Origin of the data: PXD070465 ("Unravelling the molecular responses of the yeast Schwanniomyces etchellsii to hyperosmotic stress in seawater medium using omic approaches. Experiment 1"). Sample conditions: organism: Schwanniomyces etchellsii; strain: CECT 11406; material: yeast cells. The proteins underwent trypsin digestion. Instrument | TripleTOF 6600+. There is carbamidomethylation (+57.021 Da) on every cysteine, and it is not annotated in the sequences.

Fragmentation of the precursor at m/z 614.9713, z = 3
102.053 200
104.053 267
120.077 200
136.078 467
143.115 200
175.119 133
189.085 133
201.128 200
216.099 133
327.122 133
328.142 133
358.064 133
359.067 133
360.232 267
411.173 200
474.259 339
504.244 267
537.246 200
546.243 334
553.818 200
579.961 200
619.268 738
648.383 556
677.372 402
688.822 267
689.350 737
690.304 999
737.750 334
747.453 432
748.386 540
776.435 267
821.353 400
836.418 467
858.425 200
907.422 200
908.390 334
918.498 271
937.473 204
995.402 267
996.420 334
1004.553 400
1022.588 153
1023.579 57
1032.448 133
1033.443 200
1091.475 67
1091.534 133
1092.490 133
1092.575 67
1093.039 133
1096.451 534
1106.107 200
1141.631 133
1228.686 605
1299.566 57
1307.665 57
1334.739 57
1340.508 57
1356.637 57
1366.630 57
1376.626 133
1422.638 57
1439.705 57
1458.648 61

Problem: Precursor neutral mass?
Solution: 1841.892 Da, where the mass equals 3 times (m/z − 1.00728).

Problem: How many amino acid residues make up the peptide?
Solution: 17 residues.

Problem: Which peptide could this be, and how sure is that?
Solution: LGHINIVTSSMADAEER - 99%

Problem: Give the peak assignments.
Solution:
m/z 690.304: y6
m/z 619.268: y5
m/z 648.383: b6
m/z 1096.451: y10
m/z 747.453: b7
m/z 821.353: y7
m/z 1004.553: b10-H2O
m/z 908.390: y8
m/z 918.498: b9-NH3
m/z 104.053: immonium M
m/z 504.244: y4
m/z 995.402: y9
m/z 411.173: y7²⁺
m/z 175.119: y1
m/z 1422.638: y13